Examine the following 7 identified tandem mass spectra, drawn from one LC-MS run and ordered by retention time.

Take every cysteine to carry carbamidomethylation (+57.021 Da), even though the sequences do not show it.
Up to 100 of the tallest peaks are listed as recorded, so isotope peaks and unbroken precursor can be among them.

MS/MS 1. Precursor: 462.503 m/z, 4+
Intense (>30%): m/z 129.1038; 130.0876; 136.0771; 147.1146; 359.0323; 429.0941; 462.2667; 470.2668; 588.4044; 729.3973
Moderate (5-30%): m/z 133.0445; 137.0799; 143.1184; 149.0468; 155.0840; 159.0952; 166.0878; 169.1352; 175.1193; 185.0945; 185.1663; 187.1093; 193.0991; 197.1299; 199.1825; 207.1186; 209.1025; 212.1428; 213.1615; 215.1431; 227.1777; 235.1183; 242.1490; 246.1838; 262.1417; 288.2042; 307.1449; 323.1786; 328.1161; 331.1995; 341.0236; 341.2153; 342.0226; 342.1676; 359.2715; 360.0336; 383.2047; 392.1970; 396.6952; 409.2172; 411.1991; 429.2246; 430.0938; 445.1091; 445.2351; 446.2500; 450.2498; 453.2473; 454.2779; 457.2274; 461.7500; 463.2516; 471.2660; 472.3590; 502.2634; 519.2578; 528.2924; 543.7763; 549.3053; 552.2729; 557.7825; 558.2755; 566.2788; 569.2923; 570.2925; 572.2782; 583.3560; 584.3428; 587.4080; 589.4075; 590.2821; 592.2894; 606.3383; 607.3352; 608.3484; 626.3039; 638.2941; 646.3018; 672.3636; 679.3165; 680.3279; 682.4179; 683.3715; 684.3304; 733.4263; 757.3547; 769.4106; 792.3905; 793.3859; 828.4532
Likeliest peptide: TTAHFPHPPQCTLLVK 90%
Theoretical neutral mass: 1845.9560 Da | Intensity explained: 24% | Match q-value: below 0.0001 | Protein match: ER membrane protein complex subunit 1 (EMC1, Q8N766) | Observed mass: 1845.983 Da
Peak annotations:
147.11	y1
129.10	y1-H2O
130.09	y1-NH3
558.28	b5
557.78	b10^2
246.18	y2
359.27	y3
792.39	b7
472.36	y4
133.04	Imm-C(cam)
411.20	b4
679.32	b12-H2O^2
733.43	y6
528.29	y9^2
383.20	a4
396.70	b7^2
185.09	b2-H2O

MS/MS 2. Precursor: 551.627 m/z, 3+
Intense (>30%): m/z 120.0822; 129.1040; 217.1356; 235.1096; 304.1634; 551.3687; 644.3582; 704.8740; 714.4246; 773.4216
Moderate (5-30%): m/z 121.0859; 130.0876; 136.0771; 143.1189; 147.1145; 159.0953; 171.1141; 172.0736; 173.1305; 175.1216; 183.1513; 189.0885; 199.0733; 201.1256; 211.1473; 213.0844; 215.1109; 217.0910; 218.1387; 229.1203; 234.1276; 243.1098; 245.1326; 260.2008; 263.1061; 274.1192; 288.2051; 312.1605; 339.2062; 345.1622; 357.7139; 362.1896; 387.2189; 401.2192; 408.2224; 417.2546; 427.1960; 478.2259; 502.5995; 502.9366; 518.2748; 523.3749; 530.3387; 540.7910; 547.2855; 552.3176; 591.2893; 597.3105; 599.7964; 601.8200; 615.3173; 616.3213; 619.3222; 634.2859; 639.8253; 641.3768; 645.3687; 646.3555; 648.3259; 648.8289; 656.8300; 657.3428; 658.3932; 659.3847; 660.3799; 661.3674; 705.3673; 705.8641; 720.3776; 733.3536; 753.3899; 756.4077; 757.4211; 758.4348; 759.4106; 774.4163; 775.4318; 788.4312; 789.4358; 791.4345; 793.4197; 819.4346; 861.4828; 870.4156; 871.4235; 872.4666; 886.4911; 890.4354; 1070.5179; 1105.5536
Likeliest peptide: FPPIQSIHVSQDER 99%
Theoretical neutral mass: 1651.8318 Da | Intensity explained: 28% | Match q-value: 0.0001 | Protein match: H(+)/Cl(-) exchange transporter 7 (CLCN7, P51798) | Observed mass: 1651.859 Da
Peak annotations:
120.08	Imm-F
704.87	y12^2
217.14	a2
304.16	y2
175.12	y1
870.42	y7
634.29	y5
733.35	y6
502.60	y13^3
1070.52	y9
591.29	y10-NH3^2
502.94	y13^3 isotope
599.80	y10^2
245.13	b2
339.21	internal-PIQ
427.20	y7-NH3^2
871.42	y7 isotope
753.39	y13^2
121.09	Imm-F isotope
218.14	a2 isotope

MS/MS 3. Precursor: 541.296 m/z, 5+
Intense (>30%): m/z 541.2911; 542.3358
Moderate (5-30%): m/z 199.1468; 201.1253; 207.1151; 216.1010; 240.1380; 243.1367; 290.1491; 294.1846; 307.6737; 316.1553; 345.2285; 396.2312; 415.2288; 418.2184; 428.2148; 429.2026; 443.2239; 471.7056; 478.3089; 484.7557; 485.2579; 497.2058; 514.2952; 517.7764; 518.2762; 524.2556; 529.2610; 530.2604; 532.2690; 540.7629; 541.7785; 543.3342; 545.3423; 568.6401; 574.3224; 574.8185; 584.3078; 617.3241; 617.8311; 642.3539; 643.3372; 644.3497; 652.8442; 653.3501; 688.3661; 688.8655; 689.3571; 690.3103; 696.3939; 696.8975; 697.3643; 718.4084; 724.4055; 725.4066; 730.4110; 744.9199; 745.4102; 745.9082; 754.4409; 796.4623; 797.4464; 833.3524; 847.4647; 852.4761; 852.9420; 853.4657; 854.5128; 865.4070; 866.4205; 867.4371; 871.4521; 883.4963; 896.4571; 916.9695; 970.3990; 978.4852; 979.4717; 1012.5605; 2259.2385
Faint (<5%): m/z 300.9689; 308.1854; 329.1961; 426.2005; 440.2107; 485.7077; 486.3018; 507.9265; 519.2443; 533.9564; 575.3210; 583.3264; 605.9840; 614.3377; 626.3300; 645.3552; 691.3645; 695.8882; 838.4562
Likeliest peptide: VVSDLVGSLESQLAASAAHHHHLAPR 90%
Theoretical neutral mass: 2701.4048 Da | Intensity explained: 25% | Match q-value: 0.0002 | Protein match: Transcription initiation factor TFIID subunit 4 (TAF4, O00268) | Observed mass: 2701.444 Da
Peak annotations:
541.29	prec^5
688.37	y13^2
688.87	y13^2 isotope
652.84	y12^2
852.48	b9-H2O
617.32	y11^2
744.92	y14^2
514.30	b5
653.35	y12^2 isotope
617.83	y11^2 isotope
978.49	b20-NH3^2
697.36	y20^3
199.15	b2
568.64	y16^3
730.41	y6
916.97	y17^2

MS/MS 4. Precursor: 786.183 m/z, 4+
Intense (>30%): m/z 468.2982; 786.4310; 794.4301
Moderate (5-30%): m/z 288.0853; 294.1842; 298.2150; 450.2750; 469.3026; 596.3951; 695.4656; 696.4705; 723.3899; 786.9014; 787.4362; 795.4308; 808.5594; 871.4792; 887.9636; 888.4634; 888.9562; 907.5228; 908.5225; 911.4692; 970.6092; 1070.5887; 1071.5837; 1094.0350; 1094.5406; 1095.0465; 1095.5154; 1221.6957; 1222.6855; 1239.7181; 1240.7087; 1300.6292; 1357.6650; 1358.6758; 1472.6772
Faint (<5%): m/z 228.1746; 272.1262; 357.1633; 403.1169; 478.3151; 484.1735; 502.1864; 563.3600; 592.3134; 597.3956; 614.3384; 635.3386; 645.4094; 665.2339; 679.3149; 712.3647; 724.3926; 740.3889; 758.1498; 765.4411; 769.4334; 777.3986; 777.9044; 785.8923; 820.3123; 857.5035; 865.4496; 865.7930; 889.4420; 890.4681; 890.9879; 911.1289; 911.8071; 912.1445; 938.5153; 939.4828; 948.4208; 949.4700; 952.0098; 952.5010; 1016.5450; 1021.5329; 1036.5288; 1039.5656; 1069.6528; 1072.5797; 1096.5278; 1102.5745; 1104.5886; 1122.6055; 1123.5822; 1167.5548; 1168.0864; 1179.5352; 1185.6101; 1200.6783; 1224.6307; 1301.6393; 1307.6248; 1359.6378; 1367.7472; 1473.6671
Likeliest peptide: IAILHENFTTVKPEDAYEDFIVKPPVR 99%
Theoretical neutral mass: 3140.6546 Da | Intensity explained: 35% | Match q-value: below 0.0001 | Protein match: Cytoplasmic dynein 1 light intermediate chain 2 (DYNC1LI2, O43237) | Observed mass: 3140.703 Da
Peak annotations:
468.30	y4
888.46	y15^2 isotope
887.96	y15^2
695.47	y6
1094.54	b19^2 isotope
596.40	y5
1357.67	y23-NH3^2
911.47	y23^3 isotope
1094.04	b19^2
1221.70	b11-H2O
294.18	internal-PPV
469.30	y4 isotope
298.22	b3
1095.05	b19^2 2nd isotope
696.47	y6 isotope
808.56	y7
478.32	y8^2
1122.61	b10-H2O
952.01	y16^2
911.13	y23^3
597.40	y5 isotope
911.81	y23^3 2nd isotope
1167.55	b20^2
865.45	y22^3
1102.57	y19^2
938.52	b8
890.47	b16^2
912.14	y23^3 3rd isotope
1039.57	b9
1123.58	b10-NH3
1036.53	b18^2
1367.75	b12
592.31	y15^3
1224.63	y21-NH3^2
1021.53	b9-H2O

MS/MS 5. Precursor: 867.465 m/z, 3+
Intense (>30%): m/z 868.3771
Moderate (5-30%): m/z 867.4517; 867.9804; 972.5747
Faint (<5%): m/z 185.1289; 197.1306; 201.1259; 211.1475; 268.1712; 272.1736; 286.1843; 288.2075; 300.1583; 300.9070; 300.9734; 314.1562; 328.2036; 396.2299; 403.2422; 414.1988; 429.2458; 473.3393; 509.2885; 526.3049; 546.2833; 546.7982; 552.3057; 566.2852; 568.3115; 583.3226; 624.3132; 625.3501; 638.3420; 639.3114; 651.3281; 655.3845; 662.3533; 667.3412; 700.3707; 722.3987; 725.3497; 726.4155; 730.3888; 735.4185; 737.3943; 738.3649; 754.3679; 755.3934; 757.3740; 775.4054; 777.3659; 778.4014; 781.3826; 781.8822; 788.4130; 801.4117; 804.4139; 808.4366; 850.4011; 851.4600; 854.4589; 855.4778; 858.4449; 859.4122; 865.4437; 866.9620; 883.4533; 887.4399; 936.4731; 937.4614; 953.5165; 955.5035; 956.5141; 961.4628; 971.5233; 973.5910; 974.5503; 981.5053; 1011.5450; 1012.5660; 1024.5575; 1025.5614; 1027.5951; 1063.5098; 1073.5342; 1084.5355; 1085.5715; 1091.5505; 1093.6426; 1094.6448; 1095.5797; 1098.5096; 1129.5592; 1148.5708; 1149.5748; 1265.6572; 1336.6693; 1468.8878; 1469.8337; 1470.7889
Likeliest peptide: GLPGLQGVIGFPGMQGPEGPQGPPGQK 90%
Theoretical neutral mass: 2599.3217 Da | Intensity explained: 16% | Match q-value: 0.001 | Protein match: Collagen alpha-1(IV) chain (COL4A1, P02462) | Observed mass: 2599.373 Da
Peak annotations:
867.45	prec^3
1148.57	y12
865.44	y9
526.30	y5
781.38	y16^2
808.44	y8
583.32	y6
1129.56	y23-H2O^2
1091.55	y11
268.17	b3
1073.53	y11-H2O
1149.57	y12 isotope
781.88	y16^2 isotope
778.40	y24^3
429.25	y4
546.28	y11^2
566.29	y6-NH3

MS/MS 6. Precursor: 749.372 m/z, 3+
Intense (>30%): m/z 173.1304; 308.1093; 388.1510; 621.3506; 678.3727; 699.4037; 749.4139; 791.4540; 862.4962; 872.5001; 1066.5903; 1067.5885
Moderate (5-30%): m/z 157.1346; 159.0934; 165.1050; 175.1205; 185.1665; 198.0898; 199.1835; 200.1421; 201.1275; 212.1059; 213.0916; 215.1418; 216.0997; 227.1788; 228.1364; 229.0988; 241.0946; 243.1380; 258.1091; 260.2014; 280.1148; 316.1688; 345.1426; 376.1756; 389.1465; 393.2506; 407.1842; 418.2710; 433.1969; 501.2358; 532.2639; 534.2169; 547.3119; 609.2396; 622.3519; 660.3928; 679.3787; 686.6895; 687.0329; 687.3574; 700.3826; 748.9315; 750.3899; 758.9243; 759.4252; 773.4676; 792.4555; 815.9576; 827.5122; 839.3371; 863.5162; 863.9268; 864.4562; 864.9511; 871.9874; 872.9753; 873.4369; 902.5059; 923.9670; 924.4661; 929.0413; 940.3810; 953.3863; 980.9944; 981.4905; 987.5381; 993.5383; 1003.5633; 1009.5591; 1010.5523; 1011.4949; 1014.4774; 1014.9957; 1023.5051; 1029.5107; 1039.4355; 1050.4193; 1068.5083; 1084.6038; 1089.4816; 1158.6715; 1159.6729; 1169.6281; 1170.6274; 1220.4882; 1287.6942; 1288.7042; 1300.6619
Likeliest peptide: FCVSDTENNLGFALGPMFVK 99%
Theoretical neutral mass: 2245.0548 Da | Intensity explained: 32% | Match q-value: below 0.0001 | Protein match: Endothelin-converting enzyme 1 (ECE1, P42892) | Observed mass: 2245.094 Da
Peak annotations:
1066.59	y10
678.37	y6
862.50	y8
791.45	y7
1067.59	y10 isotope
308.11	b2
621.35	y5
679.38	y6 isotope
1009.56	y9
792.46	y7 isotope
345.14	internal-TEN
609.24	b5
953.39	b8
393.25	y3
1220.49	b11-NH3
433.20	internal-GPMF
407.18	b3
839.34	b7
622.35	y5 isotope
280.11	a2
376.18	internal-PMF

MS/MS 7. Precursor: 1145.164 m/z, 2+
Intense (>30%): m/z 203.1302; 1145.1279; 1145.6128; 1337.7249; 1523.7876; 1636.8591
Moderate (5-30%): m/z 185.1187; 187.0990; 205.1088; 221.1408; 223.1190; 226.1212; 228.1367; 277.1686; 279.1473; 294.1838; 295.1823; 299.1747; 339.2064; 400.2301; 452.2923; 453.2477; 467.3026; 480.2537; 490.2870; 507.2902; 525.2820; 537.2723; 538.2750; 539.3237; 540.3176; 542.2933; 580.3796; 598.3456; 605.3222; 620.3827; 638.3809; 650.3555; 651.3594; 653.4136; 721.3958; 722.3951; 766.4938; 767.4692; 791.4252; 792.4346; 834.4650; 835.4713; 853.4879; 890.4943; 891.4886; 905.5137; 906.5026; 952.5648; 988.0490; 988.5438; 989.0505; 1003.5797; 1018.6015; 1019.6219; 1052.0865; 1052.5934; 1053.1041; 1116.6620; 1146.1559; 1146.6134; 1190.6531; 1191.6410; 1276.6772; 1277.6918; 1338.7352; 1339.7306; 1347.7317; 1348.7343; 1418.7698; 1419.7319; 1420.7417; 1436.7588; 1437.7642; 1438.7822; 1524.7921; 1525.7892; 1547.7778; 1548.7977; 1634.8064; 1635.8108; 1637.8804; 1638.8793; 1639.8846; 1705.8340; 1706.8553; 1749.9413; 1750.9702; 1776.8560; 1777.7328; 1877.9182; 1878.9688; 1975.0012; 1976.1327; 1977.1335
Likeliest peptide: SVKPQILSVFGDIALAIGGEFK 99%
Theoretical neutral mass: 2288.2780 Da | Intensity explained: 39% | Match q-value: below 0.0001 | Protein match: Importin subunit beta-1 (KPNB1, Q14974) | Observed mass: 2288.313 Da
Peak annotations:
1337.72	y13
1523.79	y15
537.27	y5
1524.79	y15 isotope
339.21	internal-PQI
1338.74	y13 isotope
299.17	internal-AIGG
1052.59	y20^2 isotope
1190.65	y12
988.54	y19^2 isotope
650.36	y6
721.40	y7
1418.77	y14-H2O
1052.09	y20^2
1436.76	y14
452.29	internal-PQIL
1018.60	y10
988.05	y19^2
766.49	b7
653.41	b6
905.51	y9
294.18	y2
1437.76	y14 isotope
228.14	internal-IGG
1053.10	y20^2 2nd isotope
1419.73	y14-NH3
1525.79	y15 2nd isotope
834.47	y8
989.05	y19^2 2nd isotope
1339.73	y13 2nd isotope
538.28	y5 isotope
539.32	internal-PQILS
722.40	y7 isotope
1420.74	y14-NH3 isotope
651.36	y6 isotope
467.30	internal-KPQI
952.56	b9
540.32	b5
480.25	y4
835.47	y8 isotope

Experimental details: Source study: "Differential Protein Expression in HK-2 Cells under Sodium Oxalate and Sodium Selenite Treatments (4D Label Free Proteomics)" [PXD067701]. Sample origin: Homo sapiens. Recorded for this sample: strain: HK-2; material: cells. Proteins were cut into peptides with trypsin. Instrument and fragmentation method: Q Exactive, HCD.